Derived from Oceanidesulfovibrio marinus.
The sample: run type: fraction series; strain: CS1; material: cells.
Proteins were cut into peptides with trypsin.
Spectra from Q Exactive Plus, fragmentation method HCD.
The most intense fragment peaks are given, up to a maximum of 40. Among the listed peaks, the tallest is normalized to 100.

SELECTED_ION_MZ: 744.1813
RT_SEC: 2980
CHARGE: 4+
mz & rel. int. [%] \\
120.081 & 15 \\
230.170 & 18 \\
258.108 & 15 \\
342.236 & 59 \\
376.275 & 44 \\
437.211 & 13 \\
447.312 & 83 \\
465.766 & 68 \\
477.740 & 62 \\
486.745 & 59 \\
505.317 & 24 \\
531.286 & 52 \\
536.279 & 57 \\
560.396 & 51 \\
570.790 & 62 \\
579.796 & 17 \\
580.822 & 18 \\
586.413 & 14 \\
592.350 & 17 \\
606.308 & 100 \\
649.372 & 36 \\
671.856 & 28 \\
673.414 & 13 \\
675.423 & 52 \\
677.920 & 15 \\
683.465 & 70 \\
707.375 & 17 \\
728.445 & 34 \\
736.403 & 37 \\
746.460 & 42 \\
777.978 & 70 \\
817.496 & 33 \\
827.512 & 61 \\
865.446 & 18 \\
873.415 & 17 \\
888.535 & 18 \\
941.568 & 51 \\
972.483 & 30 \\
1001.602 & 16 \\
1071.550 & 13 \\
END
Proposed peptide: (+229.16)-TLK(+229.16)PLLDDTVVIDVQESGSEK(+229.16), firm
Formula: C123[13C]12H228N27[15N]3O43
Calculated mass: 2972.6890 Da
Backbone bonds with an ion: 11 of 20
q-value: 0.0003
Species: Oceanidesulfovibrio marinus
Precursor neutral mass: 2972.696 Da
Fragment assignments:
m/z 376.275: y1
m/z 505.317: y2
m/z 592.350: y3
m/z 649.372: y4
m/z 736.403: y5
m/z 865.446: y6
m/z 677.920: b8++
m/z 728.445: b9++
m/z 777.978: b10++
m/z 827.512: b11++
m/z 941.568: b13++
m/z 230.170: whole tag